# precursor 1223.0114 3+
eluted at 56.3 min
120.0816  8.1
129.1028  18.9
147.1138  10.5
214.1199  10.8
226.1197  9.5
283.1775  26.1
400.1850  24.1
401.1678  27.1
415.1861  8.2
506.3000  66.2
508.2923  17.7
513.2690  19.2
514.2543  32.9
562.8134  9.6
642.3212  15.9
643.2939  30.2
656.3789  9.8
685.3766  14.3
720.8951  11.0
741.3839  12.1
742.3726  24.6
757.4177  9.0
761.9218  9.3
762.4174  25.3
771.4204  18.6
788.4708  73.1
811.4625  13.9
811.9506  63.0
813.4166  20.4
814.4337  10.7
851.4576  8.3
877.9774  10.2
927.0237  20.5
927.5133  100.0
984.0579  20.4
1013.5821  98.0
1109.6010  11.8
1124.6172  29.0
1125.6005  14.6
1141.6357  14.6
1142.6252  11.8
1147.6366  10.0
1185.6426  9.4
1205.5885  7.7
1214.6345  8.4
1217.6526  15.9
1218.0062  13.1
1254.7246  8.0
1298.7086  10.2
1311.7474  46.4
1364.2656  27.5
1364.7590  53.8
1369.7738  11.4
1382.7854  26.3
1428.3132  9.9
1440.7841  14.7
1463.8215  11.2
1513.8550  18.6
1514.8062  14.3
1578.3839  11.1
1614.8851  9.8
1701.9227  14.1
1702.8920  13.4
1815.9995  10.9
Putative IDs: {"(+42.01)-SVNGIEVAKPFIAATVNVLSTMAGIQPQPGKPYVK": "99%"}
Theoretical neutral mass: 3665.9855 Da; Mass error: +7.3 ppm; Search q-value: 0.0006; From protein: Chemotaxis protein CheX, putative (DVU_0302, Q72FB2); Taxon: Nitratidesulfovibrio vulgaris; Precursor neutral mass: 3666.012 Da; Order taken from the database: S1-G4, E6-V7, P10-I12, A13-V18, P27-Q28, P29-K31, P32-V34
Fragment annotation: y9 1013.5821, y7 788.4708, y4 506.3000, b16-NH3++ 811.9506, y26++ isotope 1364.7590, y12 1311.7474, y10-NH3 1124.6172, y26++ 1364.2656, y13 1382.7854, internal PGK 283.1775, b15-NH3++ 762.4174, b4 400.1850, b18++ 927.0237, b5 513.2690, y1-H2O 129.1028, internal PQPGK 508.2923, y10 1141.6357, y16 1701.9227, b16-H2O++ 811.4625, b7 741.3839, y28++ 1463.8215, internal VN 214.1199, y1 147.1138, y27++ 1428.3132, y15 1614.8851, y12++ 656.3789, y10-NH3++ 562.8134, internal QP 226.1197, y23++ 1185.6426, b15-H2O++ 761.9218, y14++ 757.4177, y16++ 851.4576, imm F 120.0816, y11 1254.7246

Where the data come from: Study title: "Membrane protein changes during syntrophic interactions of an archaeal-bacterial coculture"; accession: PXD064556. Species in the dataset: Nitratidesulfovibrio vulgaris str. Hildenborough and Methanococcus maripaludis S2. Conditions of this sample: material: whole cells; medium: CCMA medium, anaerobic, 37 °C; time: stationary phase. The proteins were cleaved with trypsin. Acquisition: HCD on Orbitrap Exploris 480.